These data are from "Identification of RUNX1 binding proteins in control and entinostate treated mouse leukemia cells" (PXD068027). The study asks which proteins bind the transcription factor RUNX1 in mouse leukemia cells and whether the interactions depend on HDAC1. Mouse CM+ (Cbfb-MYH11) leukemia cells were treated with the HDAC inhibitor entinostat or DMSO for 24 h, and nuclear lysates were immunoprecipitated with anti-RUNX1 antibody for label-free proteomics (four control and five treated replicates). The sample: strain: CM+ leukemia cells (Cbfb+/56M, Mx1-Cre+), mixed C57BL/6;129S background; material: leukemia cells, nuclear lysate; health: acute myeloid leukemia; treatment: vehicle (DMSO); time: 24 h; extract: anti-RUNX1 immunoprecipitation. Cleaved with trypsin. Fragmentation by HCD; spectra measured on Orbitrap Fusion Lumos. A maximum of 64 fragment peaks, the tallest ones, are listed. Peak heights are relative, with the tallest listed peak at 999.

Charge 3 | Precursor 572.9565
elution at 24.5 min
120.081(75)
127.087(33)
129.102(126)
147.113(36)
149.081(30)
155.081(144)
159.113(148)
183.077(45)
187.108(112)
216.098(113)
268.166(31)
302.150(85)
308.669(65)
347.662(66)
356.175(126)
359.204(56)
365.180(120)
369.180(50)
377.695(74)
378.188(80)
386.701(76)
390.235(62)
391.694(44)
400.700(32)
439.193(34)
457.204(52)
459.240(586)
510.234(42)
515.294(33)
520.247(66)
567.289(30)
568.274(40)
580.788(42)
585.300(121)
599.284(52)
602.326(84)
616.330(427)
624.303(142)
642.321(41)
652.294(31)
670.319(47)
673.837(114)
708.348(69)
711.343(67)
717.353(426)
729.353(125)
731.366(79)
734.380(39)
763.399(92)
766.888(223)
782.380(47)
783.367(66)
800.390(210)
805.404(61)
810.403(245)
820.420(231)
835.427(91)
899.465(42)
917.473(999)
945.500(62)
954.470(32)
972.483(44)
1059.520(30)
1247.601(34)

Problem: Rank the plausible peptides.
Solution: SQKPSNSAPGFPEAATK, 0.99

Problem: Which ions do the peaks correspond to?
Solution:
917.473: y9
459.240: y9++
616.330: y6
820.420: y8
800.390: b8
155.081: int. PG
356.175: b7-H2O++
129.102: y1-H2O
729.353: b7
365.180: b7++
216.098: b2
187.108: y4-NH3++
763.399: y7
302.150: int. PGF
120.081: imm F
711.343: b7-H2O
783.367: b8-NH3
308.669: y6++
390.235: y4
457.204: int. PSNSA
599.284: int. PGFPEA
369.180: int. PEAA
782.380: b8-H2O
391.694: b8-H2O++
899.465: y9-H2O
642.321: b6
147.113: y1
127.087: int. PG-CO
400.700: b8++
954.470: b10

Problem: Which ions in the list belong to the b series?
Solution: b2, b6, b7, b8 and b10.

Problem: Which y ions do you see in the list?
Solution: y1, y4, y6, y7, y8 and y9.